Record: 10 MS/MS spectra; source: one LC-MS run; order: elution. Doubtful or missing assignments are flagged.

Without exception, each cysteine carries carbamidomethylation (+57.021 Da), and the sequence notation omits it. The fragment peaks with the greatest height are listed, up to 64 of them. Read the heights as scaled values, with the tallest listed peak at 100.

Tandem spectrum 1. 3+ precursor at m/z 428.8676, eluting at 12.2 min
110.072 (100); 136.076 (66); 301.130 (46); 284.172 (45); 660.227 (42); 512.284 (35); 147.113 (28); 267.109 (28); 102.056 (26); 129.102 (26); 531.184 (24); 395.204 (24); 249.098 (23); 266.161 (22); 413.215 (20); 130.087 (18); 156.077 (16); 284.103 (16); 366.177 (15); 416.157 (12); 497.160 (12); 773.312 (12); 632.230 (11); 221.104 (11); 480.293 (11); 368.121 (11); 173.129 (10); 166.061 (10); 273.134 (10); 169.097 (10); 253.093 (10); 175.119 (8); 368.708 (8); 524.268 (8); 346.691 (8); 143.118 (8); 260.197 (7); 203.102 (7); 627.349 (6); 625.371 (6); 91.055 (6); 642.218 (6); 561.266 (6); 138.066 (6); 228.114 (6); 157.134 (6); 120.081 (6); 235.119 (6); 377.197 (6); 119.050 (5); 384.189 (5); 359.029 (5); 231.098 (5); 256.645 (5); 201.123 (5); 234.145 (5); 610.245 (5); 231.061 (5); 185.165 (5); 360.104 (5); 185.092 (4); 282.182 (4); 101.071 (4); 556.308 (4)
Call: YHDDELVEHK
Chance of being right: 99%
Also possible: none found
Elemental formula: C56H81N15O20
Mass error: +2.1 ppm
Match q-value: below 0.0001
Neutral mass: 1283.581 Da
Fragment annotation: 102.056: immonium E | 110.072: immonium H | 129.102: y1-H2O | 130.087: y1-NH3 | 136.076: immonium Y | 147.113: y1 | 231.061: int. DD | 249.098: int. EH-H2O | 253.093: int. HD | 256.645: y4++ | 266.161: y2-H2O | 267.109: int. EH | 273.134: a2 | 284.172: y2 | 301.130: b2 | 360.104: int. DDE | 366.177: int. VEH | 368.121: int. HDD | 368.708: y6-H2O++ | 395.204: y3-H2O | 413.215: y3 | 416.157: b3 | 497.160: int. HDDE | 512.284: y4 | 531.184: b4 | 561.266: y9++ | 625.371: y5 | 632.230: a5 | 642.218: b5-H2O | 660.227: b5 | 773.312: b6

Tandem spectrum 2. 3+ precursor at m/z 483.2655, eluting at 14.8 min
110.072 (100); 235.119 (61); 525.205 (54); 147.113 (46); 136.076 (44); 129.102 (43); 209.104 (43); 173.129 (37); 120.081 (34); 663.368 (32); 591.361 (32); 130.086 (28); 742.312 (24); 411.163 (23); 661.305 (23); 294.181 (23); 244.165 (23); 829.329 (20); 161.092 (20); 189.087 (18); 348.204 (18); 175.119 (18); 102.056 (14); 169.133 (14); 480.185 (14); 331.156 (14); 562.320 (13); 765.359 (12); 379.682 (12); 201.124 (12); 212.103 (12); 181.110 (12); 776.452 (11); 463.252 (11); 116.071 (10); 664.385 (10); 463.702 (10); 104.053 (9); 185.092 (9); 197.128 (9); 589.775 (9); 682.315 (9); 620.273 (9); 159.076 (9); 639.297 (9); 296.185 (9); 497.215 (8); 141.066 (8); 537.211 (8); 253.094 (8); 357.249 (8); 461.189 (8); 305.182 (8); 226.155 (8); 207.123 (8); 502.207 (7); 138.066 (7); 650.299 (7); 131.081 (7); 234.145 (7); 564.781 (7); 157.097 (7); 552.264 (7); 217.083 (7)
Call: VTHAHDPVPHLPK
Chance of being right: 99%
Also possible: none found
Elemental formula: C66H102N20O17
Mass error: +1.0 ppm
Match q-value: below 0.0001
Neutral mass: 1446.775 Da
Fragment annotation: 110.072: immonium H | 129.102: y1-H2O | 130.086: y1-NH3 | 147.113: y1 | 173.129: a2 | 201.124: b2 | 226.155: y2-H2O | 244.165: y2 | 294.181: int. PVP | 296.185: y5++ | 331.156: b6++ | 348.204: int. PHL | 357.249: y3 | 379.682: b7++ | 461.189: int. HAHD | 591.361: y5 | 661.305: b6

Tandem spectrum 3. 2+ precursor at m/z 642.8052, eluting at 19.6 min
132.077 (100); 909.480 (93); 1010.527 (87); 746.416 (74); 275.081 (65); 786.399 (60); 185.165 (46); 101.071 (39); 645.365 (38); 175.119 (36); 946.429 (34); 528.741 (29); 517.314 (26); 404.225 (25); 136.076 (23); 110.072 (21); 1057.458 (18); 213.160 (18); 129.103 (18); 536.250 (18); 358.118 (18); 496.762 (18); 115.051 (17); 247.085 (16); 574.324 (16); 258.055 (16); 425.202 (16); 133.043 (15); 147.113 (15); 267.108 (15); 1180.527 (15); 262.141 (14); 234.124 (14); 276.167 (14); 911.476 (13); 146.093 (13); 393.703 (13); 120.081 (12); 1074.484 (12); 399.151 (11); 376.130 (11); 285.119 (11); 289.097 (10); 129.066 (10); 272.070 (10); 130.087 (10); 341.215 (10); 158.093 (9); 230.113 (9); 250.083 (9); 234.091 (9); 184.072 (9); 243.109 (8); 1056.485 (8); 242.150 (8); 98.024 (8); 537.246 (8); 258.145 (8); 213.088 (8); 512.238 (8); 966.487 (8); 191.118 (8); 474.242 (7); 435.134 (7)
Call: NCTYTQLQTR
Chance of being right: 99%
Also possible: none found
Elemental formula: C52H85N17O19S
Mass error: +2.3 ppm
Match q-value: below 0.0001
Neutral mass: 1283.596 Da
Fragment annotation: 101.071: immonium Q | 133.043: immonium C(cam) | 136.076: immonium Y | 158.093: y1-NH3 | 175.119: y1 | 230.113: int. TQ | 242.150: int. QL | 247.085: a2 | 258.055: b2-NH3 | 275.081: b2 | 276.167: y2 | 358.118: b3-H2O | 376.130: b3 | 404.225: y3 | 496.762: y8-H2O++ | 517.314: y4 | 645.365: y5 | 746.416: y6 | 909.480: y7 | 1010.527: y8

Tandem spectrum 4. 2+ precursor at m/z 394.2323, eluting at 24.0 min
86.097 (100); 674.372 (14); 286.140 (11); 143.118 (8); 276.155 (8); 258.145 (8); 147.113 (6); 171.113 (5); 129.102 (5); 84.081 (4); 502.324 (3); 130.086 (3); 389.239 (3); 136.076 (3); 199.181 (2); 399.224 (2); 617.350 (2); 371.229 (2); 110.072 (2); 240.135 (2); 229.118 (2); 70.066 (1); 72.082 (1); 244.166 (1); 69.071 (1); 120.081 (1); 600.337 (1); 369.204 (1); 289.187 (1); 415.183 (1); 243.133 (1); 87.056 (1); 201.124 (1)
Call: LGDLIEK
Chance of being right: 99%
Also possible: none found
Elemental formula: C35H62N8O12
Mass error: +1.7 ppm
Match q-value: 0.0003
Neutral mass: 786.450 Da
Fragment annotation: 84.081: immonium K-NH3 | 86.097: immonium L/I | 129.102: y1-H2O | 130.086: y1-NH3 | 143.118: a2 | 147.113: y1 | 171.113: b2 | 201.124: int. DL-CO | 229.118: int. DL | 243.133: int. IE | 258.145: a3 | 276.155: y2 | 286.140: b3 | 371.229: y3-H2O | 389.239: y3 | 399.224: b4 | 502.324: y4 | 617.350: y5 | 674.372: y6

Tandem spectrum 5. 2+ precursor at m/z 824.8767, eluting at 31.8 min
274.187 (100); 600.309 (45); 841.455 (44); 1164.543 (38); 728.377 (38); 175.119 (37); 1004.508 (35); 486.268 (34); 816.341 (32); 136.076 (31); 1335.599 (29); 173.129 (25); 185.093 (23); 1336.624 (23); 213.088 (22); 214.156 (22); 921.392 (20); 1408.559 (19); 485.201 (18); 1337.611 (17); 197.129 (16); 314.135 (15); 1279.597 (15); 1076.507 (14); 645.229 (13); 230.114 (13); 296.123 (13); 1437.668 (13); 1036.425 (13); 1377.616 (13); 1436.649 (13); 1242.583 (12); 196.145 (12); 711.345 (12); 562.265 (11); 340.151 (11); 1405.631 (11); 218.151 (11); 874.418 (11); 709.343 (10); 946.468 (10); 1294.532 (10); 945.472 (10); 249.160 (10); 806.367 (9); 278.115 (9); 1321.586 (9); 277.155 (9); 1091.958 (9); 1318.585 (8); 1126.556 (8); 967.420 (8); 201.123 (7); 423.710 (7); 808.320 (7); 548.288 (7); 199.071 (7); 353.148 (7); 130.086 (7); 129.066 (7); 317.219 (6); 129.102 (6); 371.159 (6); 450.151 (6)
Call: DPTGNCYIQNPDVR
Chance of being right: 99%
Also possible: none found
Elemental formula: C68H105N21O25S
Mass error: +4.7 ppm
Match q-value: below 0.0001
Neutral mass: 1647.739 Da
Fragment annotation: 136.076: immonium Y | 175.119: y1 | 185.093: a2 | 213.088: b2 | 249.160: int. YI-CO | 274.187: y2 | 277.155: int. YI | 296.123: b3-H2O | 314.135: b3 | 353.148: b4-H2O | 371.159: b4 | 485.201: b5 | 486.268: y4 | 600.309: y5 | 645.229: b6 | 711.345: y6-NH3 | 728.377: y6 | 841.455: y7 | 921.392: b8 | 1004.508: y8 | 1164.543: y9 | 1318.585: y11-NH3 | 1335.599: y11 | 1436.649: y12

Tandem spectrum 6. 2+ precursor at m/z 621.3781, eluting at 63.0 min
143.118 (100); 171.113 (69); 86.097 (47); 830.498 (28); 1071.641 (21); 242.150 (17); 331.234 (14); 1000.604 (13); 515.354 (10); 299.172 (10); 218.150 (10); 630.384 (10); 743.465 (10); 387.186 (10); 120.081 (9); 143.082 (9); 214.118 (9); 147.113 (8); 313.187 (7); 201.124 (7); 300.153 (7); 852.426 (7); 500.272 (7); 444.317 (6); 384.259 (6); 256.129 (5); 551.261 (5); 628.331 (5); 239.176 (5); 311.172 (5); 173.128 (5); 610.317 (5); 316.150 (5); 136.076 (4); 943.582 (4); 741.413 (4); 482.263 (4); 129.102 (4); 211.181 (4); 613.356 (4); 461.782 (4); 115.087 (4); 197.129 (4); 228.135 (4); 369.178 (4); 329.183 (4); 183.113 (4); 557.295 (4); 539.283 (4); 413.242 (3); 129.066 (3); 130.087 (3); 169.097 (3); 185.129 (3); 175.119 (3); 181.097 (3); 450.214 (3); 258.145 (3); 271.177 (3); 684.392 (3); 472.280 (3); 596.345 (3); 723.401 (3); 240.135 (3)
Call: AVAGLSLDAILAK
Chance of being right: 99%
Also possible: none found
Elemental formula: C56H100N14O17
Mass error: +2.1 ppm
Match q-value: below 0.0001
Neutral mass: 1240.742 Da
Fragment annotation: 86.097: immonium L/I | 129.066: int. AG | 129.102: y1-H2O | 130.087: y1-NH3 | 143.118: a2 | 147.113: y1 | 171.113: b2 | 185.129: int. AI | 201.124: y2-NH3 | 218.150: y2 | 228.135: int. VAG | 240.135: int. GLS-H2O | 242.150: b3 | 258.145: int. GLS | 271.177: a4 | 299.172: b4 | 300.153: int. LDA | 316.150: int. SLD | 329.183: int. AGLS | 331.234: y3 | 387.186: int. SLDA | 413.242: int. LDAI | 444.317: y4 | 515.354: y5 | 613.356: y6-NH3 | 630.384: y6 | 743.465: y7 | 830.498: y8 | 943.582: y9 | 1000.604: y10 | 1071.641: y11

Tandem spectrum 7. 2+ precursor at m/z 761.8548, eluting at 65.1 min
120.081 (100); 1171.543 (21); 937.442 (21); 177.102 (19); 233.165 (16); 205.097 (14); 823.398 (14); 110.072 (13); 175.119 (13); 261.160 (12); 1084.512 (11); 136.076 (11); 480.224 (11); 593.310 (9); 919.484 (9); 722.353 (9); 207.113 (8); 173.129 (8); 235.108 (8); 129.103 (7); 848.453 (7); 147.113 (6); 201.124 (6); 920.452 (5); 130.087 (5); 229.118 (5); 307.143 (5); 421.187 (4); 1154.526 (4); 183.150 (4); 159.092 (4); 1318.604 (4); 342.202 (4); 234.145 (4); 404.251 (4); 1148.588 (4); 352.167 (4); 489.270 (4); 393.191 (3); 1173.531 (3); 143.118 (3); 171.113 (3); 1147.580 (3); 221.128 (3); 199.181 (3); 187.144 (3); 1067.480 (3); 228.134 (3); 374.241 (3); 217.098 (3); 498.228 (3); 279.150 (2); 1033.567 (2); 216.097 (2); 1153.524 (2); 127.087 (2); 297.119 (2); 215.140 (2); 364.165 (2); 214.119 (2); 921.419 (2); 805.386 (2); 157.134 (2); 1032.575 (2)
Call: GFFSFNTEISSMR
Chance of being right: 99%
Also possible: none found
Elemental formula: C68H99N17O21S
Mass error: +1.9 ppm
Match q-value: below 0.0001
Neutral mass: 1521.695 Da
Fragment annotation: 120.081: immonium F | 173.129: int. IS-CO | 175.119: y1 | 177.102: a2 | 201.124: int. IS | 205.097: b2 | 207.113: int. FS-CO | 216.097: int. NT | 217.098: int. FS-H2O | 235.108: int. FS | 352.167: b3 | 393.191: y3 | 421.187: b4-H2O | 480.224: y4 | 593.310: y5 | 722.353: y6 | 805.386: y7-H2O | 823.398: y7 | 937.442: y8 | 1067.480: y9-NH3 | 1084.512: y9 | 1153.524: y10-H2O | 1154.526: y10-NH3 | 1171.543: y10 | 1318.604: y11
Probably co-isolated: FLIDLASGGTAAAVSK, 2+, precursor 760.92. Ions: 147.113: y1 | 234.145: y2 | 261.160: b2 | 404.251: y4 | 489.270: b4 | 848.453: y10 | 919.484: y11 | 1032.575: y12

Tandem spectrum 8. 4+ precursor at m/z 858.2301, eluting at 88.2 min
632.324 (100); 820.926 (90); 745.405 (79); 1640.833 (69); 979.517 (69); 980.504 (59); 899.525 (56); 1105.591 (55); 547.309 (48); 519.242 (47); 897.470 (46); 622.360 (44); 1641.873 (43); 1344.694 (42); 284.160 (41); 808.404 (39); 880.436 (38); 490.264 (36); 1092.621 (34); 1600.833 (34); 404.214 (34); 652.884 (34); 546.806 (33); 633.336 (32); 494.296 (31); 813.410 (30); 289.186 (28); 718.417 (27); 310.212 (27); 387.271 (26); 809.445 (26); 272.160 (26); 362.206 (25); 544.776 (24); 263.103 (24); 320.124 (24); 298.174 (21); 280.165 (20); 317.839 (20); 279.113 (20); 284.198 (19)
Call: VLPVSPLQTQQILSALTPTVNENQLILDDAAK
Chance of being right: 60%
Also possible: anything else [40%]
Neutral mass: 3428.891 Da
Fragment annotation: 272.160: y3-NH3 | 280.165: int. SPL-H2O | 284.160: int. PVS | 289.186: y3 | 298.174: int. SPL | 310.212: b3 | 404.214: y4 | 494.296: int. PVSPL | 519.242: y5 | 632.324: y6 | 745.405: y7 | 820.926: y15++ | 1600.833: y30-NH3++ | 1640.833: y15

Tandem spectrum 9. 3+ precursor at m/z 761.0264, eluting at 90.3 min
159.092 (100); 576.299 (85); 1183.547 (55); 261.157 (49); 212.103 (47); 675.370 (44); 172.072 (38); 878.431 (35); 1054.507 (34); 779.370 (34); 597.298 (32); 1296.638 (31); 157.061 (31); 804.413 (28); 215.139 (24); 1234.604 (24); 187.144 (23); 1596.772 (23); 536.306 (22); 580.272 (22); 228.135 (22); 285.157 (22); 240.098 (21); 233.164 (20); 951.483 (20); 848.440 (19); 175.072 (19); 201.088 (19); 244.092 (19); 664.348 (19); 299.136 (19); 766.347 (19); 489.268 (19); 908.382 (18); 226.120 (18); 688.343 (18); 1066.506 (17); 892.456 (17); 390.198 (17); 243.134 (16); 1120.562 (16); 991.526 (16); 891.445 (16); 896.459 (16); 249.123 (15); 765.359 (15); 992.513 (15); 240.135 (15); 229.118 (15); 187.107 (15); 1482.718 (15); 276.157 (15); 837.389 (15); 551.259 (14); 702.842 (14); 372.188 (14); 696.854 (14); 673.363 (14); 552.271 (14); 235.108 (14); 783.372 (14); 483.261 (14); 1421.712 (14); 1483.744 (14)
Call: SDPNSAINWIEYMSHFIEK
Chance of being right: 98%
Also possible: none found
Elemental formula: C103H149N25O32S
Mass error: +2.3 ppm
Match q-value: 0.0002
Neutral mass: 2280.057 Da
Fragment annotation: 159.092: immonium W | 175.072: a2 | 276.157: y2 | 299.136: int. PNS | 372.188: y6-NH3++ | 483.261: int. PNSAI | 536.306: y4 | 673.363: y5 | 891.445: y7 | 892.456: y7 isotope | 1054.507: y8 | 1183.547: y9 | 1296.638: y10 | 1482.718: y11 | 1596.772: y12
Probably co-isolated: GNILNQHTLENWLLAEQDFEVSVENK, 4+, precursor 760.89. Ions: 172.072: b2 | 261.157: y2 | 285.157: b3 | 390.198: y3 | 489.268: y4 | 576.299: y5 | 675.370: y6 | 804.413: y7 | 951.483: y8 | 1066.506: y9

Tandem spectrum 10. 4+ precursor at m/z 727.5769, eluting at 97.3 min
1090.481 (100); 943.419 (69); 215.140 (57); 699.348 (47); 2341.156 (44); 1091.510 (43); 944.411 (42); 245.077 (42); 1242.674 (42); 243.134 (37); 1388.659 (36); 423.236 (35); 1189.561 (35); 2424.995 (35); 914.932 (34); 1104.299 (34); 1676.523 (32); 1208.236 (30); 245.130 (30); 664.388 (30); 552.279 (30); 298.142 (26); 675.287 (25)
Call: TLSEEDVMSYSMFPTVFDEFETFR
Chance of being right: 90%
Also possible: none found
Elemental formula: C131H187N27O44S2
Mass error: +4.1 ppm
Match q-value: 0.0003
Neutral mass: 2906.278 Da
Fragment annotation: 215.140: b2 | 245.077: int. ED | 245.130: int. FP | 423.236: y3 | 552.279: y4 | 675.287: b6 | 699.348: y5 | 943.419: y7 | 1090.481: y8 | 1189.561: y9

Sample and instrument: Digestion protease: trypsin. Fragmentation was carried out by HCD.